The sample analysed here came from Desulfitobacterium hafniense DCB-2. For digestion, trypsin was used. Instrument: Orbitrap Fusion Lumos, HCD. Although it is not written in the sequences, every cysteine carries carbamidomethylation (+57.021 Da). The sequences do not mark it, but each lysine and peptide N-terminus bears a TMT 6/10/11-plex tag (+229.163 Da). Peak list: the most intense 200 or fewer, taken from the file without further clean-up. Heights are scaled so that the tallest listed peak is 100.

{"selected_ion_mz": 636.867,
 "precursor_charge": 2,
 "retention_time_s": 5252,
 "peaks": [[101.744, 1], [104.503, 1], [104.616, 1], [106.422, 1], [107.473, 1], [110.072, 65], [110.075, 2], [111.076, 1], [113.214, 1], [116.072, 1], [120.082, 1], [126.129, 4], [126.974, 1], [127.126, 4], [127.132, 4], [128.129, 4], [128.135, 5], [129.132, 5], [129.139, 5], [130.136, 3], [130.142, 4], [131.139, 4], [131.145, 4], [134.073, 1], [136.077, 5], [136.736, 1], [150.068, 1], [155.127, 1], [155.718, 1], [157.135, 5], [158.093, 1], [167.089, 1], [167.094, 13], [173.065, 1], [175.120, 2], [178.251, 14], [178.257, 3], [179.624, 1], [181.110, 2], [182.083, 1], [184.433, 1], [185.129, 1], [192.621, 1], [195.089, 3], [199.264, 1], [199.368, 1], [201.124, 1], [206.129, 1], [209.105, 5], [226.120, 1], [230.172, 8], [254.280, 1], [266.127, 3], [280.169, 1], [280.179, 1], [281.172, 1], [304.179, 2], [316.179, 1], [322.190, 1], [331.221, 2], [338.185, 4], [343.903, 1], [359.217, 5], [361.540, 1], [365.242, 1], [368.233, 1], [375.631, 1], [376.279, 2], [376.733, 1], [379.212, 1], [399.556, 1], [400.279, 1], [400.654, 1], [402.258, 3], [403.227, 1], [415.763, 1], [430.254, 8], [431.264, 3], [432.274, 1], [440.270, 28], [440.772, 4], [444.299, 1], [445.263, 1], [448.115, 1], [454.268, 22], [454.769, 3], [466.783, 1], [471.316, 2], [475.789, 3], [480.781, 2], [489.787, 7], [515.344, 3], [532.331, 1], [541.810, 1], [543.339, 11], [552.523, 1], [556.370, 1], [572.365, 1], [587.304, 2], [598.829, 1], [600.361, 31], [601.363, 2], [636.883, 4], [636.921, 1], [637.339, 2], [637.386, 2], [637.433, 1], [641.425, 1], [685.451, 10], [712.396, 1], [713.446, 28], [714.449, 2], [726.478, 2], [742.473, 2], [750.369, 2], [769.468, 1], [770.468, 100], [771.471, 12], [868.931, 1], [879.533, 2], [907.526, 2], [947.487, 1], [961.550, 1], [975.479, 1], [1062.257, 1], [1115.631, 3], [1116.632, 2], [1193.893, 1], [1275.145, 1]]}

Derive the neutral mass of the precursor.
M = (m/z − 1.00728) × 2 = 1271.719 Da.

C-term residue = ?
Y = tyrosine.

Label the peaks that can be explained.
182.083: y1 +Y
359.217: b1 +E
430.254: b2 +A
543.339: b3 +L
600.361: b4 +G
713.446: b5 +L
770.468: b6 +G
907.526: b7 +H
454.268: b7 2+
489.787: b8 2+ +A
445.263: b7-H2O 2+
480.781: b8-H2O 2+
331.221: a1
402.258: a2
515.344: a3
572.365: a4
685.451: a5
742.473: a6
879.533: a7
157.135: int(AL-CO)
167.094: int(GH-CO)
181.110: int(HA-CO)
185.129: int(AL)
195.089: int(GH)
209.105: int(HA)
266.127: int(GHA)
322.190: int(HAI)
379.212: int(LGHA)
110.072: imm(H)
136.077: imm(Y)
230.172: intact tag
126.129: reporter
127.126: reporter
127.132: reporter
128.129: reporter
128.135: reporter
129.132: reporter
129.139: reporter
130.136: reporter
130.142: reporter
131.139: reporter
131.145: reporter
111.076: imm(H) isotope
454.769: b7 2+ isotope
601.363: b4 isotope
714.449: b5 isotope
771.471: b6 isotope

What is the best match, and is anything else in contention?
EALGLGHAIY
ID confidence: 99%